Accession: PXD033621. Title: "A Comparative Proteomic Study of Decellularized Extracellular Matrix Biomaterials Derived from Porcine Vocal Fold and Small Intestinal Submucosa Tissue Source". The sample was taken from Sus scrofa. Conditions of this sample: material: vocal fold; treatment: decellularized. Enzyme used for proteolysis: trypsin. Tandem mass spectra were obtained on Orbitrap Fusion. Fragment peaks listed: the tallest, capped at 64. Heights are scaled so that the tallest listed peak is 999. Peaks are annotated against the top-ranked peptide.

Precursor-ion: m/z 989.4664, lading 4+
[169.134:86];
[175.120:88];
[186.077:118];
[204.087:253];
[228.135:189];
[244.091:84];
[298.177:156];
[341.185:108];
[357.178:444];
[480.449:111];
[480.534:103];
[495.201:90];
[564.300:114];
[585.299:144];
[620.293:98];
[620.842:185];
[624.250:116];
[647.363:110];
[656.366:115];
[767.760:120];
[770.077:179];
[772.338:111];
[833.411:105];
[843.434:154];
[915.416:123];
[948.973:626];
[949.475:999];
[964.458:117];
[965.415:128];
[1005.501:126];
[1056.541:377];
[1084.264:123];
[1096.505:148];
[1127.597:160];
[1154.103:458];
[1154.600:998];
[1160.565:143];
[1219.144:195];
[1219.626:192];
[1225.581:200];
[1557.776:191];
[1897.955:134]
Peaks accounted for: y13 1557.776; y14^2+ 843.434; y16 1897.955; y16^2+ 949.475; y18^2+ 1056.541; y20^2+ 1154.600; y20^3+ 770.077; y21^2+ 1219.144; b2 228.135; b3 357.178; b5 585.299; b10-17 1225.581; int PVT 298.177; int PDK 341.185; int EAFM[Oxidation] 495.201
Suggested sequence: LNEIDFYEAFM[Oxidation]EEPVTIPDKPN[Deamidated]SEEEIVHFVEK - 40%